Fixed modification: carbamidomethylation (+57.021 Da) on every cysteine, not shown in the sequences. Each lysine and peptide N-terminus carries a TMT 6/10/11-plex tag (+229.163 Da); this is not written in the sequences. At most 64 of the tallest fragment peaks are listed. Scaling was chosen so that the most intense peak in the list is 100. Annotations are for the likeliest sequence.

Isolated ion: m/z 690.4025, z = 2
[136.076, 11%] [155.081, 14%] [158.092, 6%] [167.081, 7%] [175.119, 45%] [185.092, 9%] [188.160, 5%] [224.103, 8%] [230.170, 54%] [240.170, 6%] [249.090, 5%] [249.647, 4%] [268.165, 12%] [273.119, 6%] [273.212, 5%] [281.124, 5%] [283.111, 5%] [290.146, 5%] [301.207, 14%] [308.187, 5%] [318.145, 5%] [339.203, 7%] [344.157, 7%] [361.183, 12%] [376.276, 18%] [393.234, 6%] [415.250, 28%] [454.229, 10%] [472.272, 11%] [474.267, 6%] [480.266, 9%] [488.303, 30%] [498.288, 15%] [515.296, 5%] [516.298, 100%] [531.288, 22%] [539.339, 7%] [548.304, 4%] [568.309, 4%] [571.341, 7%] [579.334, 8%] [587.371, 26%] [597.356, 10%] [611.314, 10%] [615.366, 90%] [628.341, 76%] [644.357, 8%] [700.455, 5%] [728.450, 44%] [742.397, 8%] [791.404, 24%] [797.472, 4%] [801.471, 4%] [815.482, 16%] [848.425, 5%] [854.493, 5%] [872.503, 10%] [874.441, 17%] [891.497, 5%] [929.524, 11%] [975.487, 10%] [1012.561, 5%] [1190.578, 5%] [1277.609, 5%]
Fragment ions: 230.170 [cleaved tag], 376.276 [y1], 136.076 [Y immonium], 480.266 [b2], 579.334 [b3], 742.397 [b4], 539.339 [y2], 393.234 [b1], 801.471 [y4]
Peptide candidates:
  YSVYVYK [70%]
  anything else [30%]

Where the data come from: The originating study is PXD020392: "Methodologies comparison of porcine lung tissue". Sample source (organism): Sus scrofa domesticus. The study compares lung proteomes of control pigs and pigs that breathed hydrogen sulfide, using this as a test case for MS2, SPS-MS3 and real-time-search MS3 acquisition of TMT-labelled peptides. All conditions are pooled in one TMT 11-plex, so each run holds a mix of control and H2S samples and differs only in acquisition method. The enzyme used for digestion was trypsin. Instrument: Orbitrap Fusion Lumos (fragmentation by HCD).